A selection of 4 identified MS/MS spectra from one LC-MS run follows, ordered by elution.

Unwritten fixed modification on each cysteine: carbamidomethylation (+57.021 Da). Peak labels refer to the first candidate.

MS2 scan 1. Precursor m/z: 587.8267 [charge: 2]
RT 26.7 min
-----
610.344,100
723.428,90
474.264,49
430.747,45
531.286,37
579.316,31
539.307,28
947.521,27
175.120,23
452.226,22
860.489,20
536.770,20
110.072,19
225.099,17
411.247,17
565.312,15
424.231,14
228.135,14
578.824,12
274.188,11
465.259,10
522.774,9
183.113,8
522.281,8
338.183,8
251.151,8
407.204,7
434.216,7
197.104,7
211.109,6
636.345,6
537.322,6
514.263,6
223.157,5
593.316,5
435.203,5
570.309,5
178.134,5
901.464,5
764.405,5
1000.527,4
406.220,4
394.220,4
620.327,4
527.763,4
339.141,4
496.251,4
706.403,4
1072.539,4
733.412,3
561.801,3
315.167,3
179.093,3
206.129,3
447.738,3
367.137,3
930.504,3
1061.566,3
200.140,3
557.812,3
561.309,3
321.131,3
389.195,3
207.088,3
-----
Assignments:
m/z 175.12: y1 +R
m/z 274.19: y2 +V
m/z 411.25: y3 +H
m/z 539.31: y4 +Q
m/z 610.34: y5 +A
m/z 723.43: y6 +L
m/z 860.49: y7 +H
m/z 430.75: y7 2+
m/z 947.52: y8 +S
m/z 474.26: y8 2+
m/z 1061.57: y9 +N
m/z 531.29: y9 2+
m/z 228.14: b2 +LN
m/z 315.17: b3 +S
m/z 452.23: b4 +H
m/z 565.31: b5 +L
m/z 636.35: b6 +A
m/z 764.41: b7 +Q
m/z 901.46: b8 +H
m/z 1000.53: b9 +V
m/z 394.22: y3-NH3
m/z 522.28: y4-NH3
m/z 593.32: y5-NH3
m/z 706.40: y6-NH3
m/z 465.26: y8-H2O 2+
m/z 522.77: y9-NH3 2+
m/z 211.11: b2-NH3
m/z 434.22: b4-H2O
m/z 435.20: b4-NH3
m/z 200.14: a2
m/z 424.23: a4
m/z 578.82: parent-H2O 2+
m/z 579.32: parent-NH3 2+
m/z 197.10: int. SH-CO
m/z 207.09: int. SH-H2O
m/z 223.16: int. HL-CO
m/z 225.10: int. SH
m/z 251.15: int. HL
m/z 321.13: int. NSH-H2O
m/z 338.18: int. SHL
m/z 339.14: int. NSH
m/z 110.07: immonium H
Rank 1: LNSHLAQHVR
Confidence: 99%
Formula: C50H83N19O14 | Backbone bonds with an ion: 9 of 9

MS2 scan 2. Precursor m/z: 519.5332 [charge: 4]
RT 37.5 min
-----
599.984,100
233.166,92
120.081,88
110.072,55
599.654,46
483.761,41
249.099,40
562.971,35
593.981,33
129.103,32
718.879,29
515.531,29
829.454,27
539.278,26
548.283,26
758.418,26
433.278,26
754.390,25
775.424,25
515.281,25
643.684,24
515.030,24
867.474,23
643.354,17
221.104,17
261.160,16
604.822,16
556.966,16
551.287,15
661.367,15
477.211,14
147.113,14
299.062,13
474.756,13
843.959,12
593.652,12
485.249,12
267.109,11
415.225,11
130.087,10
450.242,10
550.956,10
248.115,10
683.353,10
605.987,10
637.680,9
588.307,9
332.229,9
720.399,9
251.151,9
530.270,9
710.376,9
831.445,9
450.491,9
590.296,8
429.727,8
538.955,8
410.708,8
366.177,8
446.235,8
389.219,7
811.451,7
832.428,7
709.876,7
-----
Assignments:
m/z 147.11: y1 +K
m/z 332.23: y3 +GK
m/z 433.28: y4 +T
m/z 758.42: y7 +STH
m/z 829.45: y8 +A
m/z 483.76: y9 2+ +H
m/z 548.28: y10 2+ +E
m/z 604.82: y11 2+ +I
m/z 661.37: y12 2+ +L
m/z 718.88: y13 2+ +D
m/z 775.42: y14 2+ +L
m/z 843.96: y15 2+ +H
m/z 562.97: y15 3+
m/z 643.35: y17 3+ +IQ
m/z 261.16: b2 +FI
m/z 389.22: b3 +Q
m/z 754.39: b6 +HLD
m/z 867.47: b7 +L
m/z 129.10: y1-H2O
m/z 130.09: y1-NH3
m/z 811.45: y8-H2O
m/z 474.76: y9-H2O 2+
m/z 539.28: y10-H2O 2+
m/z 709.88: y13-H2O 2+
m/z 233.17: a2
m/z 515.03: parent-H2O 4+
m/z 515.28: parent-NH3 4+
m/z 249.10: int. EH-H2O
m/z 251.15: int. HL
m/z 267.11: int. EH
m/z 366.18: int. HLD
m/z 110.07: immonium H
m/z 120.08: immonium F
m/z 515.53: parent-NH3 4+ 13C
m/z 643.68: y17 3+ 13C
m/z 710.38: y13-H2O 2+ 13C
Rank 1: FIQHLDLIEHASTHTGKK
Confidence: 99%
Formula: C93H147N27O27 | Backbone bonds with an ion: 14 of 17

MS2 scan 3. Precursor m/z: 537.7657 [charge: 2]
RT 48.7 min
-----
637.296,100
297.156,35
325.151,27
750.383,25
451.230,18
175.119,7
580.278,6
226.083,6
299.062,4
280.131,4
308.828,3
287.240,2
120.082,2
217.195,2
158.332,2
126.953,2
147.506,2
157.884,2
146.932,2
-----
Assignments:
m/z 175.12: y1 +R
m/z 451.23: y3 +FE
m/z 580.28: y4 +E
m/z 637.30: y5 +G
m/z 750.38: y6 +L
m/z 226.08: b2 +(-17.03)-QN
m/z 325.15: b3 +V
m/z 297.16: a3
m/z 120.08: immonium F
Rank 1: (-17.03)-QNVLGEFER
Confidence: 99%
Formula: C47H71N13O16 | Backbone bonds with an ion: 6 of 8

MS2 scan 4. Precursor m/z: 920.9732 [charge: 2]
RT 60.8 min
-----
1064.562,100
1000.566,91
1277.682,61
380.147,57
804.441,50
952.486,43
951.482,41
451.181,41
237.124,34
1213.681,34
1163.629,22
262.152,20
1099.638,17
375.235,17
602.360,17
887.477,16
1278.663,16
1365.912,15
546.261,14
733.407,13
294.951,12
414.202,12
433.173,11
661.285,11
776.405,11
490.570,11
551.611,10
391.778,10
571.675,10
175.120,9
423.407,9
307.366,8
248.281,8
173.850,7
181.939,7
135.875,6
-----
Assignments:
m/z 175.12: y1 +R
m/z 262.15: y2 +S
m/z 375.24: y3 +I
m/z 602.36: y5 +NI
m/z 733.41: y6 +M
m/z 804.44: y7 +A
m/z 951.48: y8 +M(+15.99)
m/z 1064.56: y9 +L
m/z 1163.63: y10 +V
m/z 1277.68: y11 +N
m/z 380.15: b3 +TYD
m/z 451.18: b4 +A
m/z 887.48: y8-CH4SO
m/z 1000.57: y9-CH4SO
m/z 1099.64: y10-CH4SO
m/z 1213.68: y11-CH4SO
m/z 433.17: b4-H2O
m/z 546.26: b5-H2O
m/z 661.29: b6-NH3
m/z 237.12: a2
m/z 414.20: int. DALN
m/z 952.49: y8 13C
Rank 1: TYDALNVLM(+15.99)AMNIISR
Confidence: 99%
Formula: C79H133N21O25S2 | Backbone bonds with an ion: 12 of 15

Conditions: Organism of origin: Homo sapiens. Proteins were proteolysed with trypsin. Precursor fragmentation: HCD.